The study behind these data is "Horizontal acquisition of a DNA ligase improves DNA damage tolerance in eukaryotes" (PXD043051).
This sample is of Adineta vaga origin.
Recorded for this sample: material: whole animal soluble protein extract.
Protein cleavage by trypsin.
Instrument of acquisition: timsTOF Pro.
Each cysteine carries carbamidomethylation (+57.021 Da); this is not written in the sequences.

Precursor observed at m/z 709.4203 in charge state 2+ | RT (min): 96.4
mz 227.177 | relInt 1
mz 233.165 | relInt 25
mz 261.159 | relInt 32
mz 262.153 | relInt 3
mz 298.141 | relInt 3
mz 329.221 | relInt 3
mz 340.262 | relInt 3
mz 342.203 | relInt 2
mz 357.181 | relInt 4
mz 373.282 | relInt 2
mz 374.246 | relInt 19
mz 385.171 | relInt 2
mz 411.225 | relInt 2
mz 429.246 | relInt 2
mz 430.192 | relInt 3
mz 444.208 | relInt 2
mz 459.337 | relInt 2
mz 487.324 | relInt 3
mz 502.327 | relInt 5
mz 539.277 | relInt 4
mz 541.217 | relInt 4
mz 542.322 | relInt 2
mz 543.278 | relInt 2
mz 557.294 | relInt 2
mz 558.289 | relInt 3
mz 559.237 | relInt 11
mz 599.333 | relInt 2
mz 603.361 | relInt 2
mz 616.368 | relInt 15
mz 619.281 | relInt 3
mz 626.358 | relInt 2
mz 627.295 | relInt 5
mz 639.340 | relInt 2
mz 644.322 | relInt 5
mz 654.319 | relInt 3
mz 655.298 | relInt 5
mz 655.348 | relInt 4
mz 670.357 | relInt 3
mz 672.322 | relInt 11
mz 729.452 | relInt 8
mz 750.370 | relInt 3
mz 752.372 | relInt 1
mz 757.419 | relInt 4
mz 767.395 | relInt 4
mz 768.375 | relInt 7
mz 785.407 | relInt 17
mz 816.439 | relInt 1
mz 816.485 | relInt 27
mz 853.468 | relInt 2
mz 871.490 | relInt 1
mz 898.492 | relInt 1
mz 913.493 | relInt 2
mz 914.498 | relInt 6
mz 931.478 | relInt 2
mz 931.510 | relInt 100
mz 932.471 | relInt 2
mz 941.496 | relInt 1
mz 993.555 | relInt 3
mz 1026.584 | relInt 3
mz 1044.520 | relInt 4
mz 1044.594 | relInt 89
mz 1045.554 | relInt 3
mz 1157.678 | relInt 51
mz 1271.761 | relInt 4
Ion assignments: 373.28 y3 +LLK | 502.33 y4 +E | 616.37 y5 +N | 729.45 y6 +L | 816.49 y7 +S | 931.51 y8 +D | 1044.59 y9 +I | 1157.68 y10 +I | 261.16 b2 +FL | 374.25 b3 +I | 487.32 b4 +I | 1045.55 b9 | 599.33 y5-17 | 913.49 y8-18 | 1026.58 y9-18 | 898.49 b8-18 | 233.17 a2 | 459.34 a4 | 227.18 int. LI | 340.26 int. LII | 342.20 int. IID | 430.19 int. DSLN | 444.21 int. SLNE
Shortlist:
1. FLIIDSLNELLK, low, 50%
2. FLIIDSLNELIK, low, 50%
Measured neutral mass: 1416.826 Da